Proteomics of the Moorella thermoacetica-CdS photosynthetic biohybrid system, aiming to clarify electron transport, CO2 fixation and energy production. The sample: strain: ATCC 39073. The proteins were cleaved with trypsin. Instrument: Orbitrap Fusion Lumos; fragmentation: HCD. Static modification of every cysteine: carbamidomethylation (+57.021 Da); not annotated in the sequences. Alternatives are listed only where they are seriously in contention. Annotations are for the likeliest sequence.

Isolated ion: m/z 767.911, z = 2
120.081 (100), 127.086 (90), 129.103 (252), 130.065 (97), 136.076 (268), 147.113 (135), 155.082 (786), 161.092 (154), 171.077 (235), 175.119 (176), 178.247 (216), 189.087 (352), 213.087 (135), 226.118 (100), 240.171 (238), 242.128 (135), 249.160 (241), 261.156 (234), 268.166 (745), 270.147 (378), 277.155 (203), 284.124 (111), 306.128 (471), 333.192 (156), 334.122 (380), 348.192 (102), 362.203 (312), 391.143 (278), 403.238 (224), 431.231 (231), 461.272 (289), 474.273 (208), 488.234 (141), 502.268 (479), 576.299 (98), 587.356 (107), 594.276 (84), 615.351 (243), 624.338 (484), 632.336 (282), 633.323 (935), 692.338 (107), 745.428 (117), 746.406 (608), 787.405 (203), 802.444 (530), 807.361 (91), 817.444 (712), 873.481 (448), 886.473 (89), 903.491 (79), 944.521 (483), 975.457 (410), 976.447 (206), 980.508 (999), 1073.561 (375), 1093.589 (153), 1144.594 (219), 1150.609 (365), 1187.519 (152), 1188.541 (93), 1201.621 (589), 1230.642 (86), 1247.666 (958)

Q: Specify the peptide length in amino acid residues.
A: Number of residues: 15.

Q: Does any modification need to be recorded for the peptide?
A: No.

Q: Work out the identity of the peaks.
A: internal PG-28 at 127.086; y(1)-18 at 129.103; immonium Y at 136.076; y(1) at 147.113; internal PG at 155.082; a(2) at 161.092; b(2)-18 at 171.077; b(2) at 189.087; internal IY-28 at 249.160; y(2) at 261.156; internal PGI at 268.166; b(3)-18 at 270.147; internal IY at 277.155; internal IYA at 348.192; y(3) at 362.203; internal PGIY at 431.231; y(4) at 461.272; internal PGIYA at 502.268; y(5) at 576.299; internal PGIYAI at 615.351; y(12)^2 at 624.338; y(6) at 633.323; y(7) at 746.406; y(8) at 817.444; y(9) at 980.508; y(10) at 1093.589; y(11) at 1150.609; y(12)-17 at 1230.642; y(12) at 1247.666

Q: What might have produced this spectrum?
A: TSVPGIYAIGDVTNK
Confidence in the match: 99%
Looks chimeric with: M(ox)WGAEAAGLGLETGR (2+), giving y(1) at 175.119; b(2) at 334.122; b(3) at 391.143; y(6) at 632.336; y(8) at 802.444; y(9) at 873.481; y(10) at 944.521; y(11) at 1073.561; y(12) at 1144.594; y(13) at 1201.621